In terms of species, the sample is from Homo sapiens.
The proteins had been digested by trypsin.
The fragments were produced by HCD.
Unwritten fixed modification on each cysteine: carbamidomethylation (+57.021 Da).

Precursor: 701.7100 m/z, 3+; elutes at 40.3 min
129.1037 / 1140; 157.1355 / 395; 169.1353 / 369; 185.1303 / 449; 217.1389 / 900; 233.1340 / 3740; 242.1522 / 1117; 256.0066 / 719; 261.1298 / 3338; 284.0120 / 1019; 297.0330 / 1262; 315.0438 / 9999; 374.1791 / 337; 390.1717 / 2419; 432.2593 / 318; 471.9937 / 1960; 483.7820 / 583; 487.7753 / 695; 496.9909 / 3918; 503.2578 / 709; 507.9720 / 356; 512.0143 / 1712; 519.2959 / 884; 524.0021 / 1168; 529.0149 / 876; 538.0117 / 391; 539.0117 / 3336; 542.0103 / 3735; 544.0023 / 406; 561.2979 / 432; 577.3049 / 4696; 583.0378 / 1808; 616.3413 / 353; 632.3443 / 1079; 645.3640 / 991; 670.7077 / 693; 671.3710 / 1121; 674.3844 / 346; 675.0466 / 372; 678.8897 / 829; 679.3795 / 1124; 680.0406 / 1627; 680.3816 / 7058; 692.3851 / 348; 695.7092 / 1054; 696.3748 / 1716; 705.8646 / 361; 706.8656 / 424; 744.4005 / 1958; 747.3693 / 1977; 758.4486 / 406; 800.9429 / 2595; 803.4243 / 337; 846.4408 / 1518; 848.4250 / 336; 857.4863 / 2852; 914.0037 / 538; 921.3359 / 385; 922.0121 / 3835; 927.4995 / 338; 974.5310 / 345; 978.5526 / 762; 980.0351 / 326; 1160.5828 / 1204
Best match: M(+15.99)LEILEQQKKVDAETVGR
Certainty: very strong, 99%
Lower-ranked matches: nothing close
Modifications: oxidation on M1 | Chemical formula: C89H155N25O31S | Calculated monoisotopic mass: 2102.1042 Da | Error: +1.9 ppm | Protein match: Uridine 5'-monophosphate synthase (UMPS, P11172) | Taxon: Homo sapiens
Identified fragments:
129.1037 / 1140 unknown; 157.1355 / 395 unknown; 169.1353 / 369 unknown; 185.1303 / 449 unknown; 217.1389 / 900 unknown; 233.1340 / 3740 a2; 242.1522 / 1117 unknown; 256.0066 / 719 unknown; 261.1298 / 3338 b2; 284.0120 / 1019 unknown; 297.0330 / 1262 unknown; 315.0438 / 9999 unknown; 374.1791 / 337 unknown; 390.1717 / 2419 b3; 432.2593 / 318 y4; 471.9937 / 1960 unknown; 483.7820 / 583 unknown; 487.7753 / 695 y9++; 496.9909 / 3918 unknown; 503.2578 / 709 b4; 507.9720 / 356 unknown; 512.0143 / 1712 unknown; 519.2959 / 884 unknown; 524.0021 / 1168 unknown; 529.0149 / 876 unknown; 538.0117 / 391 unknown; 539.0117 / 3336 unknown; 542.0103 / 3735 unknown; 544.0023 / 406 unknown; 561.2979 / 432 y5; 577.3049 / 4696 unknown; 583.0378 / 1808 unknown; 616.3413 / 353 b5; 632.3443 / 1079 y6; 645.3640 / 991 unknown; 670.7077 / 693 unknown; 671.3710 / 1121 y12-NH3++; 674.3844 / 346 unknown; 675.0466 / 372 unknown; 678.8897 / 829 b11++; 679.3795 / 1124 unknown; 680.0406 / 1627 unknown; 680.3816 / 7058 parent-CH4SO+++; 692.3851 / 348 unknown; 695.7092 / 1054 parent-H2O+++; 696.3748 / 1716 unknown; 705.8646 / 361 unknown; 706.8656 / 424 unknown; 744.4005 / 1958 y13++; 747.3693 / 1977 y7; 758.4486 / 406 unknown; 800.9429 / 2595 y14++; 803.4243 / 337 unknown; 846.4408 / 1518 y8; 848.4250 / 336 unknown; 857.4863 / 2852 y15++; 914.0037 / 538 unknown; 921.3359 / 385 unknown; 922.0121 / 3835 y16++; 927.4995 / 338 b16-H2O++; 974.5310 / 345 y9; 978.5526 / 762 y17++; 980.0351 / 326 unknown; 1160.5828 / 1204 unknown